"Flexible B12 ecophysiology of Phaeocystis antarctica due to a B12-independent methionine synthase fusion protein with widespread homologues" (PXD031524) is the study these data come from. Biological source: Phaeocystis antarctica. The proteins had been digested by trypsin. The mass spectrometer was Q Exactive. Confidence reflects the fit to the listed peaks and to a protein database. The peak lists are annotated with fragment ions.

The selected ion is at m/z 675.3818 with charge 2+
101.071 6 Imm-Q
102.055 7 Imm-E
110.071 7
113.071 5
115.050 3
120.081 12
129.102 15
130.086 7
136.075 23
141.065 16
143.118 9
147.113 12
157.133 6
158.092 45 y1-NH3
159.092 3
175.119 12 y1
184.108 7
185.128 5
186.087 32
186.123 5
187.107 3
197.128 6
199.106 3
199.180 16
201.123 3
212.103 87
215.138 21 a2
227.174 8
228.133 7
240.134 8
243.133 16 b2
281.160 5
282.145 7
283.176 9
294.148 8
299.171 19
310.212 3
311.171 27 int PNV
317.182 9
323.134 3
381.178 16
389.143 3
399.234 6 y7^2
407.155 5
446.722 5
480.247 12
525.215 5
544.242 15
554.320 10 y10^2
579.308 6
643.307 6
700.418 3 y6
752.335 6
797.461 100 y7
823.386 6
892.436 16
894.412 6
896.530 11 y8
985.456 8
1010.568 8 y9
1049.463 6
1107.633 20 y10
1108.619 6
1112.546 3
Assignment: IEPNVPNVQLAR
Confidence in the match: 99%
PTMs: none
Molecular formula: C59H100N18O18
Monoisotopic mass: 1348.7463 Da
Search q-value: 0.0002
Species: Phaeocystis antarctica
Observed mass: 1348.749 Da
Residues whose order the peaks leave open: I1-E2, N7-A11
Apparently also in the isolation window: NALENYVYSM[Oxidation]K (2+), giving y1 at 147.11, b2 at 186.09, y2 at 294.15, b3 at 299.17, y3 at 381.18, y4 at 544.24, y5 at 643.31, y8 at 1049.46